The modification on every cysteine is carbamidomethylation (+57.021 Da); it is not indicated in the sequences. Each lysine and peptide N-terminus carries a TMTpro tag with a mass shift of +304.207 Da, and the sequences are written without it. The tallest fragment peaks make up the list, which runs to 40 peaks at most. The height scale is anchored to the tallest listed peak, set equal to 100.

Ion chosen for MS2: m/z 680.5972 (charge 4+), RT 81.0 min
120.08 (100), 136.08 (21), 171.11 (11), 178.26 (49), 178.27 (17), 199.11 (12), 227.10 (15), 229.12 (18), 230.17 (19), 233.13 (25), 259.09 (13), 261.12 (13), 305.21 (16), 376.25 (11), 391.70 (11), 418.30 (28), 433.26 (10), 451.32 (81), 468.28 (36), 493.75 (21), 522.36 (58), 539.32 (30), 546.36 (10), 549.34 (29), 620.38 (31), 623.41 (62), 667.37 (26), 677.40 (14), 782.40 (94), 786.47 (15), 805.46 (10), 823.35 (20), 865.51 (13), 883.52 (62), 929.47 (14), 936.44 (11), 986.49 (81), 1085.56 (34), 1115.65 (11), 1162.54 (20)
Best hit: YAQDFGVVEESCFPYTAK, probability 0.99
Formula: C112[13C]14H185N23[15N]4O37S
Error: +3.7 ppm
Cleavages seen: 12 of 17
Species: Mus musculus
Observed mass: 2718.360 Da
Order not fixed by the main ion series: V8-F13
Ions assigned:
| m/z | ion |
|---|---|
| 120.08 | F immonium |
| 782.40 | b4+ |
| 451.32 | y1+ |
| 986.49 | b6+ |
| 883.52 | y5+ |
| 623.41 | y3+ |
| 522.36 | y2+ |
| 468.28 | b1+ |
| 1085.56 | b7+ |
| 539.32 | b2+ |
| 667.37 | b3+ |
| 233.13 | PY-CO internal |
| 136.08 | Y immonium |
| 229.12 | VE internal |
| 305.21 | whole tag |
| 786.47 | y4+ |
| 929.47 | b5+ |
| 259.09 | EE internal |
| 865.51 | y5-H2O+ |
| 261.12 | PY internal |
| 433.26 | y5-H2O++ |

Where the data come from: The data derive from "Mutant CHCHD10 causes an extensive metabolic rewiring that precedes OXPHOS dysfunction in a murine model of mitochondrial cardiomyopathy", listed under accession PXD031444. Sample organism: Mus musculus. Heart tissue was minced, homogenized and lysed in 9 M urea, 50 mM Tris pH 8 with phosphatase and protease inhibitors. LC-MS/MS was run on an Orbitrap Fusion Lumos. Sample details: material: heart. Peptides were produced with trypsin as the protease. Instrument: Orbitrap Fusion Lumos, HCD.